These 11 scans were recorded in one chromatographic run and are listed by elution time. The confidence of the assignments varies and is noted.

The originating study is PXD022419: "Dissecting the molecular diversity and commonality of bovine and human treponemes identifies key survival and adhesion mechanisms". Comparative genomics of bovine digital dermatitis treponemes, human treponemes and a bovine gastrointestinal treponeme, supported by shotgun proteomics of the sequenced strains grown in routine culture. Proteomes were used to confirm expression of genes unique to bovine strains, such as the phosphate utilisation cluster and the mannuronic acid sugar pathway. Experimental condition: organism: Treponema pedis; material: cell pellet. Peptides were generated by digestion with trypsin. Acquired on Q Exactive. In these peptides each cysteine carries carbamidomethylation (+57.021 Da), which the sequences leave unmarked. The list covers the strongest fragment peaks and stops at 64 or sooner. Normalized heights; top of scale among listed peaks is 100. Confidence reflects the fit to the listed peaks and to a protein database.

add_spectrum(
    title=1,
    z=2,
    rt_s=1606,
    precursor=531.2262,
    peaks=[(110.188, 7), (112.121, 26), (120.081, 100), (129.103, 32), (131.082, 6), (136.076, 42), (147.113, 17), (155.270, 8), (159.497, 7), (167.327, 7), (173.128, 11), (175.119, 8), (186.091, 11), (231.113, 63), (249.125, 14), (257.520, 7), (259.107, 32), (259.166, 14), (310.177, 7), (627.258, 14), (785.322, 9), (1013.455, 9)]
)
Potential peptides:
1) EFGTDDSYK: 0.90
Precursor mass error: +2.8 ppm
Order not shown by the fragments: E1-F2, G3-T4, D5-S7
Ion assignments: 120.081 = F immonium, 129.103 = y1-H2O, 136.076 = Y immonium, 147.113 = y1, 249.125 = a2, 259.107 = b2-H2O, 310.177 = y2, 627.258 = y5, 785.322 = y7

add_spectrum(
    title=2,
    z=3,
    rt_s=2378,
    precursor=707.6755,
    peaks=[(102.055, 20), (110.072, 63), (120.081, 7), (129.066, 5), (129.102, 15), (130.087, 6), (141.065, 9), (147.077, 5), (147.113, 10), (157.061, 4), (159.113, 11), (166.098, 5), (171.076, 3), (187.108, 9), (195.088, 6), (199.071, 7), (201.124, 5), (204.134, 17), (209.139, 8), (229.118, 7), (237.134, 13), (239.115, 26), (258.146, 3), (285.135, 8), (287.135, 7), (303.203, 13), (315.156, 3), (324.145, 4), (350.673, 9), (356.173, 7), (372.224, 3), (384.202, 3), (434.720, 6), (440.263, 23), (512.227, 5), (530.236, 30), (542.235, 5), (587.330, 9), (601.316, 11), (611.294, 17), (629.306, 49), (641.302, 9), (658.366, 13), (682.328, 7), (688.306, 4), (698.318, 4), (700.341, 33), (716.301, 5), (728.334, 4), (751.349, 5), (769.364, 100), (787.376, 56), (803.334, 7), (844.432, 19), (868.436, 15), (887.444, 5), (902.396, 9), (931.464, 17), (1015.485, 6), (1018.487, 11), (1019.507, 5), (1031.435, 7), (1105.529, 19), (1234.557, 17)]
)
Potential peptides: no reliable match
Several fragments fit a peptide of similar m/z: HTFSGVASVESSSGEAFHVGK/3 at m/z 707.34, with 147.113 = y1, 204.134 = y2, 239.115 = b2, 303.203 = y3, 440.263 = y4, 530.236 = b5, 587.330 = y5, 629.306 = b6, 658.366 = y6, 700.341 = b7, 787.376 = b8, 844.432 = y8, 931.464 = y9, 1015.485 = b10, 1105.529 = y11

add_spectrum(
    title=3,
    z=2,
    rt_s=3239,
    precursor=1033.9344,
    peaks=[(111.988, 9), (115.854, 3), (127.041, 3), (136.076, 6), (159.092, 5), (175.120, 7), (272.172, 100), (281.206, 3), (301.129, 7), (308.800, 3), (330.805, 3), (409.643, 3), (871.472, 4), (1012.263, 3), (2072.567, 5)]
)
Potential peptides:
1) WGGYATSFDGEMSAGYDPR: 0.60
Ion assignments: 136.076 = Y immonium, 159.092 = W immonium, 175.120 = y1, 272.172 = y2, 301.129 = b3

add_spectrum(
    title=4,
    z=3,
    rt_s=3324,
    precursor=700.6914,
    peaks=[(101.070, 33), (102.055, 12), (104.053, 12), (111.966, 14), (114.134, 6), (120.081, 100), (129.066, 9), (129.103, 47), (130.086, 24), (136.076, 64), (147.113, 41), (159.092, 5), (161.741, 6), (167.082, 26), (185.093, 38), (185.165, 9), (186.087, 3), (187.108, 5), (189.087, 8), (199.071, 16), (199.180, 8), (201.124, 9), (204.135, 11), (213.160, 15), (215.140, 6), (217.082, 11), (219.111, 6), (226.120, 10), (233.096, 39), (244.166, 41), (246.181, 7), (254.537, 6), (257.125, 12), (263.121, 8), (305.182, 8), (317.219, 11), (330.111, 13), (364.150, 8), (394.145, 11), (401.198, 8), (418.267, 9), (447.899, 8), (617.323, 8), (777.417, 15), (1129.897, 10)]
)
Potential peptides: unassigned

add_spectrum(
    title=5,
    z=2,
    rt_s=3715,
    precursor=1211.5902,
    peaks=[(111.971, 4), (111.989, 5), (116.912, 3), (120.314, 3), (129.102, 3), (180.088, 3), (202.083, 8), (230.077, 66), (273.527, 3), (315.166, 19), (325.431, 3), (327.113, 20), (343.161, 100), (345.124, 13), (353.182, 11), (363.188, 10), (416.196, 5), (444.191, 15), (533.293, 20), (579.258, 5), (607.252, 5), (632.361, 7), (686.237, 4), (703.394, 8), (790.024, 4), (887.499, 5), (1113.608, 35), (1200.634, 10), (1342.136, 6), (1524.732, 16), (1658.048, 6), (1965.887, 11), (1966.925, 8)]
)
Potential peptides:
1) NDIIPSCVYCSPEIAAVGLSEK: 0.90
Precursor mass error: +4.2 ppm
Order not shown by the fragments: N1-D2, P5-S11, P12-A15, G18-L19, S20-K22
Ion assignments: 129.102 = y1-H2O, 202.083 = a2, 230.077 = b2, 315.166 = a3, 327.113 = internal-PSC-H2O, 343.161 = b3, 345.124 = internal-PSC, 363.188 = y3, 444.191 = internal-PSCV, 533.293 = y5, 607.252 = internal-PSCVY, 632.361 = y6, 703.394 = y7, 1113.608 = y11, 1966.925 = y18

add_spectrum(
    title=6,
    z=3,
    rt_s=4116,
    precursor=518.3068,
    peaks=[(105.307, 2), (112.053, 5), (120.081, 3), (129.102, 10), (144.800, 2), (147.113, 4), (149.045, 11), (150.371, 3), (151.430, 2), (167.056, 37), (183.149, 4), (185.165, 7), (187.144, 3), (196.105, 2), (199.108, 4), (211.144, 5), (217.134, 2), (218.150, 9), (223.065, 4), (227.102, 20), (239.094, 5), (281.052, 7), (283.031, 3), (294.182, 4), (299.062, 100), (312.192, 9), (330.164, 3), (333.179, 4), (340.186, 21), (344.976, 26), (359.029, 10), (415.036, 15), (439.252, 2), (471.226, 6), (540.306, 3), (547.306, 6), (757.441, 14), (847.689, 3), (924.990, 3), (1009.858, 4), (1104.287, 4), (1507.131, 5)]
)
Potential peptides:
1) VLPEIMIPLTIDAK: 0.90
Precursor mass error: +2.6 ppm
Order not shown by the fragments: V1-E4, I5-I7, P8-L9, T10-I11
Ion assignments: 129.102 = y1-H2O, 147.113 = y1, 185.165 = a2, 218.150 = y2, 333.179 = y3, 439.252 = b4, 547.306 = y5, 757.441 = y7

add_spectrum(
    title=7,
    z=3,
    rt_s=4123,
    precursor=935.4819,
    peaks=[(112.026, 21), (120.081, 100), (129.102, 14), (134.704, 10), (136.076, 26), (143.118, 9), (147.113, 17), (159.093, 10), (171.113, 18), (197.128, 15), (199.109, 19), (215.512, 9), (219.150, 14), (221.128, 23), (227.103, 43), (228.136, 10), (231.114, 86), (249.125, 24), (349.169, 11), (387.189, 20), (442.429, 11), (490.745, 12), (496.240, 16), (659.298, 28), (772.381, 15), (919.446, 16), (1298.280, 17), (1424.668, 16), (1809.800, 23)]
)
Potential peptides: no peptide assigned

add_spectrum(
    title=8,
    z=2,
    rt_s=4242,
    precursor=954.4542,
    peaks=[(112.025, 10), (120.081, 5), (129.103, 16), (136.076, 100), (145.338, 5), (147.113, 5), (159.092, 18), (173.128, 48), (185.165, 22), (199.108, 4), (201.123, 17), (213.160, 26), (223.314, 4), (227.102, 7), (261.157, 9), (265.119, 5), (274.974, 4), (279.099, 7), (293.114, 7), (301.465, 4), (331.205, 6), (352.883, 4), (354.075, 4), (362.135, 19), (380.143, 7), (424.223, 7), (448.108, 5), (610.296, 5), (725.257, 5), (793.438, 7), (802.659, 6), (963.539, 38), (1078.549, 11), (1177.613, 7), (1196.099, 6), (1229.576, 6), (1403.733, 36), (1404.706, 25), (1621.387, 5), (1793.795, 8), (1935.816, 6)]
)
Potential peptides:
1) SIYDTVGWAAYAWYNK: 0.90
Precursor mass error: +2.5 ppm
Order not shown by the fragments: S1-I2, Y3-V6, G7-A12
Ion assignments: 129.103 = y1-H2O, 136.076 = Y immonium, 147.113 = y1, 159.092 = W immonium, 173.128 = a2, 201.123 = b2, 261.157 = y2, 362.135 = internal-YDT-H2O, 380.143 = internal-YDT, 424.223 = y3, 610.296 = y4, 1229.576 = y10

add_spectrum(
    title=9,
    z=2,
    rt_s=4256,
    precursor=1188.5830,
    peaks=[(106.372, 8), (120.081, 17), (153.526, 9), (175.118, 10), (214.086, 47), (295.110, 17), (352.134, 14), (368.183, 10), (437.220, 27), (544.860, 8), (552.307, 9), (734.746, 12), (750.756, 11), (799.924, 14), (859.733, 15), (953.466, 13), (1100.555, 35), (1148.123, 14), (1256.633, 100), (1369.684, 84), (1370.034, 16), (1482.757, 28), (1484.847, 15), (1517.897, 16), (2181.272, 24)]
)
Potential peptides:
1) FM[+15.9949]GIEGENLIGVFSANEYLTR: 0.90
Precursor mass error: +2.0 ppm
Order not shown by the fragments: F1-M2, I4-L9, G11-V12, S14-E17, Y18-T20
Ion assignments: 120.081 = F immonium, 175.118 = y1, 295.110 = b2, 352.134 = b3, 552.307 = y4, 953.466 = y8, 1100.555 = y9, 1256.633 = y11, 1369.684 = y12

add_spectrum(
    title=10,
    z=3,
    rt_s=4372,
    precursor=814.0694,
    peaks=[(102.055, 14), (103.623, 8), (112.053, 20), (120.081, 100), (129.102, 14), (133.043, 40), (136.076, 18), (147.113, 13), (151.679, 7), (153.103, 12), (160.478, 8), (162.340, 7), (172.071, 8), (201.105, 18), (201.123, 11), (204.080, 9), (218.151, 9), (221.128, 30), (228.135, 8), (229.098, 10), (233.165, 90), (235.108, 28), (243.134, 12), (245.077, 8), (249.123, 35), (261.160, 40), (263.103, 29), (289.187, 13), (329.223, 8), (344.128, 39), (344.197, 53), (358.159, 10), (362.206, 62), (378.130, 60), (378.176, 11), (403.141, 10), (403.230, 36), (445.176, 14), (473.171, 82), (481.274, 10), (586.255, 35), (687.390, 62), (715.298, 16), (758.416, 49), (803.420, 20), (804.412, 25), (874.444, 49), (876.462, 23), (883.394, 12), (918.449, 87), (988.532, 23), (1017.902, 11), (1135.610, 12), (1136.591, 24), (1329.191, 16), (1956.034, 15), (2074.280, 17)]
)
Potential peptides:
1) LFTFLPMDEIESVCAGNINAAK: 0.90
Precursor mass error: +2.0 ppm
Order not shown by the fragments: L1-F2, F4-V13, G16-I18
Ion assignments: 102.055 = E immonium, 120.081 = F immonium, 129.102 = y1-H2O, 133.043 = C(cam) immonium, 147.113 = y1, 172.071 = internal-GN, 201.123 = y2-NH3, 218.151 = y2, 221.128 = internal-FT-CO, 228.135 = internal-NI, 233.165 = a2, 243.134 = internal-EI, 245.077 = internal-DE, 249.123 = internal-FT, 261.160 = b2, 289.187 = y3, 344.128 = internal-PMD, 344.197 = y7 2+, 358.159 = internal-DEI, 362.206 = b3, 403.141 = internal-CAGN, 403.230 = y4, 473.171 = internal-PMDE, 586.255 = internal-PMDEI, 715.298 = internal-PMDEIE, 758.416 = y8, 918.449 = y9

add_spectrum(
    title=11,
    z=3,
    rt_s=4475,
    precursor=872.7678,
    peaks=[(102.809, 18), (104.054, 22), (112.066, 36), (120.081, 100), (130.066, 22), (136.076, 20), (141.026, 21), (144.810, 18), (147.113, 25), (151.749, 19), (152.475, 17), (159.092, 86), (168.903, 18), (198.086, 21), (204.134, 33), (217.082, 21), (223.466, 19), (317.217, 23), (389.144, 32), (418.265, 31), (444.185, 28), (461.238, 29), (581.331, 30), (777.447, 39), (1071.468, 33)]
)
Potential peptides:
1) WQEISMVFQGAM[+15.9949]NSLTPVYTIGK: 0.50
2) WQEISM[+15.9949]VFQGAMNSLTPVYTIGK: 0.35
The peaks do not settle the modification site.
Ion assignments (best match): 104.054 = M immonium, 120.081 = F immonium, 136.076 = Y immonium, 147.113 = y1, 159.092 = W immonium, 204.134 = y2, 317.217 = y3, 418.265 = y4, 444.185 = b3, 461.238 = internal-TPVY, 581.331 = y5, 777.447 = y7